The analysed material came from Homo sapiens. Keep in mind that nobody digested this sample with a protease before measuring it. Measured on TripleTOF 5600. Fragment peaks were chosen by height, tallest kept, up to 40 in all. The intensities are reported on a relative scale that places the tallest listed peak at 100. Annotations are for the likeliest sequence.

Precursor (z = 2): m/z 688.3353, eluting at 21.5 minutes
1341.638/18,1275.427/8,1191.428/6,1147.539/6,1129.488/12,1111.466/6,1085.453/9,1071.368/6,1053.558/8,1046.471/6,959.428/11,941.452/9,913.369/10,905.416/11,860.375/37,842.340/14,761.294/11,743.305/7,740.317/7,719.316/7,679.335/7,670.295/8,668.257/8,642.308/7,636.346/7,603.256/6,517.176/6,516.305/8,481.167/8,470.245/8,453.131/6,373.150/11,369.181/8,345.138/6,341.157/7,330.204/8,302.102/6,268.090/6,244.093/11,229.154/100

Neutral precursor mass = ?
1374.656 Da, i.e. (m/z − 1.00728) × 2.

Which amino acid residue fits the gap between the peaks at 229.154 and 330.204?
A difference of 101.050 is observed; it matches threonine (T), residue mass 101.048.

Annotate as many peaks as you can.
229.154 = y2 +PL; 330.204 = y3 +T; 516.305 = y5 +VS; 244.093 = b2 +DQ; 761.294 = b7; 860.375 = b8 +V; 959.428 = b9 +V; 1046.471 = b10 +S; 842.340 = b8-H2O; 1129.488 = b11-H2O; 345.138 = a3; 679.335 = parent-H2O^2

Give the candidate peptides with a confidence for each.
DQEETTGVVSTPL
Assignment confidence: secure

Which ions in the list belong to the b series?
b2, b7, b8, b9 and b10.